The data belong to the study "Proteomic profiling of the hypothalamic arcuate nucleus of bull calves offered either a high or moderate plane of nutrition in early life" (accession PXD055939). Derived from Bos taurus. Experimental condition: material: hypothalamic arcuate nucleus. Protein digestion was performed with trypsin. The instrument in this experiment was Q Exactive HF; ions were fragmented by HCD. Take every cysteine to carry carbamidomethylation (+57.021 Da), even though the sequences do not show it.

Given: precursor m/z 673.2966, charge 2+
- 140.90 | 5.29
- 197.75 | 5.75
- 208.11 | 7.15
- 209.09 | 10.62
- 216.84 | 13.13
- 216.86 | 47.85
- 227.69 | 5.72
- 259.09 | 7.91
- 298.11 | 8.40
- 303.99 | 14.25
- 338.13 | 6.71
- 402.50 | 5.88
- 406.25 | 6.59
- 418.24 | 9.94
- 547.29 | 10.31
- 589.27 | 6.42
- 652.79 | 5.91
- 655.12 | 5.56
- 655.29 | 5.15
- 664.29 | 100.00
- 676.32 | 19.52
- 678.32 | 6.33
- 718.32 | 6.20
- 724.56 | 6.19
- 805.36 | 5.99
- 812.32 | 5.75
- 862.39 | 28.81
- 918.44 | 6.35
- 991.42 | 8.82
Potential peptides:
* QPEEGEEESGVR (0.99)
Modified residues: none
Formula: C53H84N16O25
Share of listed intensity explained: 56%
Bonds covered: 6 of 11
Neutral mass: 1344.579 Da
Residues whose order the peaks leave open: Q1-E3, S9-R12
Labelled peaks: 208.11 -> b2-H2O | 209.09 -> b2-NH3 | 259.09 -> EE internal | 338.13 -> b3-NH3 | 418.24 -> y4 | 547.29 -> y5 | 664.29 -> precursor-H2O 2+ | 676.32 -> y6 | 805.36 -> y7 | 862.39 -> y8 | 991.42 -> y9